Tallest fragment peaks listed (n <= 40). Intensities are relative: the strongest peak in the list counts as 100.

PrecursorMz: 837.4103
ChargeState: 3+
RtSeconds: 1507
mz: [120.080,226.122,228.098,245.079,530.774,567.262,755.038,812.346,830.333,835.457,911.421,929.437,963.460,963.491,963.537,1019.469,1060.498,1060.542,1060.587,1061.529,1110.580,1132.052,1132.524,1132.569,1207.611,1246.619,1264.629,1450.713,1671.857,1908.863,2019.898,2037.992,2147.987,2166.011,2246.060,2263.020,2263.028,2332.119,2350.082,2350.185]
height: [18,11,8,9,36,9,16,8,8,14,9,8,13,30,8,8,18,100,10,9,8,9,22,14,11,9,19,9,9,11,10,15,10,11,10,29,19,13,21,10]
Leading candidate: SPSDGDIASVFGIGFPPFWGGPFR (confidence 0.60)
Precursor neutral mass: 2509.209 Da
Peak identities: 120.08 is imm F, 530.77 is y9++, 812.35 is b9-H2O, 911.42 is b10-H2O, 929.44 is b10, 963.49 is y8, 1060.54 is y9, 1207.61 is y10, 1246.62 is b13, 1264.63 is y11, 1450.71 is b15

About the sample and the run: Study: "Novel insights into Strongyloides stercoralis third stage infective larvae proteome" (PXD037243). In terms of species, the sample is from Strongyloides stercoralis. Recorded for this sample: material: infective third-stage larvae (iL3); time: 3 days agar plate culture; extract: RapiGest SF in TEAB lysate, tryptic digest. The protease used was trypsin. Which instrument? TripleTOF 5600.